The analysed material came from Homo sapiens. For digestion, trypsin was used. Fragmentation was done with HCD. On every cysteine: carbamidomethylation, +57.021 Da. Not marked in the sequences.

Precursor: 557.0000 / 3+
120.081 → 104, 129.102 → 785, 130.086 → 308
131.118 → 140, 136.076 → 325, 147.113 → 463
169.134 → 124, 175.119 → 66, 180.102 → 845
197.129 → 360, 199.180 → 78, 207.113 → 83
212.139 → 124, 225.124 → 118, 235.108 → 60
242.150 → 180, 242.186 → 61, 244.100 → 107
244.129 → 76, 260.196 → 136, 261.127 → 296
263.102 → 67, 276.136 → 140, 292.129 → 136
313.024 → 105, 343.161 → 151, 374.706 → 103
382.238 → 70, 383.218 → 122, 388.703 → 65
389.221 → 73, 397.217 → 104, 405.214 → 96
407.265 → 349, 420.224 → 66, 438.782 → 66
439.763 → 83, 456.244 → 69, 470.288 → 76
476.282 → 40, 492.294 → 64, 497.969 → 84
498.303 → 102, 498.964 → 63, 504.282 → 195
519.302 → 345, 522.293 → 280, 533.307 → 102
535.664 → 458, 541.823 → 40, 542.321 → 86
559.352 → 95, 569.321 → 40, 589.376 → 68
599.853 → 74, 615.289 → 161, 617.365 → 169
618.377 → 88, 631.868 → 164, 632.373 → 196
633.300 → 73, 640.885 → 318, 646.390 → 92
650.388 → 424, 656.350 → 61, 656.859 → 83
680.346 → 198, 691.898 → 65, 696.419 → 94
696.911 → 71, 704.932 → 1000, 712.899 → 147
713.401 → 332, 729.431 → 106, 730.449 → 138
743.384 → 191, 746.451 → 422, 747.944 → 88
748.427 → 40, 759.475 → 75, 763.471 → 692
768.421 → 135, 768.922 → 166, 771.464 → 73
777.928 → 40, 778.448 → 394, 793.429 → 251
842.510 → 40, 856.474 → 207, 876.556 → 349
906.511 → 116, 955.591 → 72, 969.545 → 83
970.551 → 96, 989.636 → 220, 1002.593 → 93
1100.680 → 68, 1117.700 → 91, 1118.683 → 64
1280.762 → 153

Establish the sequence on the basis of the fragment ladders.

Precursor: m/z 557.0000; charge: 3+; neutral mass: 1667.978 Da.

y series | from C-terminus | start H2O + H+ (19.018):
y1 147.113: +128.095 = K
y2 260.196: +113.083 = L/I
y3 407.265: +147.069 = F
y4 522.293: +115.028 = D
y5 650.388: +128.095 = K
y6 763.471: +113.083 = L/I
y7 876.556: +113.085 = L/I
y8 989.636: +113.080 = L/I
y9 1117.700: +128.064 = Q
y10 1280.762: +163.062 = Y
The whole peptide (MH+) lies 388.22 above the last y ion, matching a gap of unknown composition

From the N-terminus, the b series, with one proton (1.007) as its origin:
b2 261.127: +260.120 = tentatively L/I + M(+15.99), or P + Y, order unknown
b3 389.221: +128.094 = K
b5 680.346: +291.125 = tentatively Q + Y, order unknown
b6 793.429: +113.083 = L/I
b7 906.511: +113.082 = L/I

Sequence with mass gaps: {260.120}KYQLLLKDFLK. Leu and Ile weigh the same, so both are written L.

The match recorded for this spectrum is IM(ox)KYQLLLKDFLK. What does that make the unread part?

Gap 260.120 -> IM(ox) (260.119)
Calculated mass 1667.968 Da; observed 1667.978 Da.

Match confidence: 90%
Explained peaks:
704.932 → y11++
129.102 → y1-H2O+
763.471 → y6+
147.113 → y1+
535.664 → p-CH4SO+++
650.388 → y5+
746.451 → y6-NH3+
778.448 → y12++
197.129 → b2-CH4SO+
407.265 → y3+
876.556 → y7+
519.302 → y12+++
136.076 → Imm-Y
640.885 → y10++
130.086 → y1-NH3+
261.127 → b2+
522.293 → y4+
793.429 → b6+
989.636 → y8+
680.346 → b5+
632.373 → y5-H2O+
504.282 → y4-H2O+
242.150 → int. QL
631.868 → b10++
1280.762 → y10+
276.136 → int. M(ox)K
260.196 → y2+
292.129 → int. YQ
906.511 → b7+
729.431 → b6-CH4SO+
120.081 → Imm-F
397.217 → b6++
533.307 → int. KYQL
405.214 → int. YQL
559.352 → y9++
696.419 → y11-NH3++
1117.700 → y9+
470.288 → y11+++
244.129 → int. KD
389.221 → b3+
382.238 → y6++
1100.680 → y9-NH3+
263.102 → int. DF
420.224 → int. KYQ
438.782 → y7++
388.703 → b6-NH3++
242.186 → y2-H2O+
235.108 → int. DF-CO
842.510 → b7-CH4SO+